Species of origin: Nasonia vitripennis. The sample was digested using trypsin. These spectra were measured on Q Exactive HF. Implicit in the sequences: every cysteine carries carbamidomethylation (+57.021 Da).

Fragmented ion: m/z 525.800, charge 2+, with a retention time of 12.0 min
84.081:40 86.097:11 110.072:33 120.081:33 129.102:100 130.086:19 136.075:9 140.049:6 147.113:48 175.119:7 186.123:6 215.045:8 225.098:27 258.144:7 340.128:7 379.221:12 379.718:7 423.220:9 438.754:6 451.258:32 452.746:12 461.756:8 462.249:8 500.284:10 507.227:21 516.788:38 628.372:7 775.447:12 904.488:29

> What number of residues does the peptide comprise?
Residue count: 8.

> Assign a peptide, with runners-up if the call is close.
{"RTIEKFEK": 0.95}

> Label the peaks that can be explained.
y1-H2O (129.102), y1 (147.113), immonium K-NH3 (84.081), parent-H2O²⁺ (516.788), immonium F (120.081), b7 (904.488), y1-NH3 (130.086), b6 (775.447), b7²⁺ (452.746), b6-H2O²⁺ (379.221), immonium L/I (86.097), b4 (500.284), y3 (423.220), y2-H2O (258.144), b5 (628.372), b6-NH3²⁺ (379.718)

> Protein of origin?
Elongation factor 1-alpha (100114989, A0A7M7G2S6), residues 37 to 44; number of other genes with the same peptide: 1.

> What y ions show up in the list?
y1 and y3.

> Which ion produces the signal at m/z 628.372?
The peak at m/z 628.372 is assigned to b5, which represents the first 5 residues (RTIEK), charge 1+.

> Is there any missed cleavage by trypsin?
2 missed: after R1 and K5.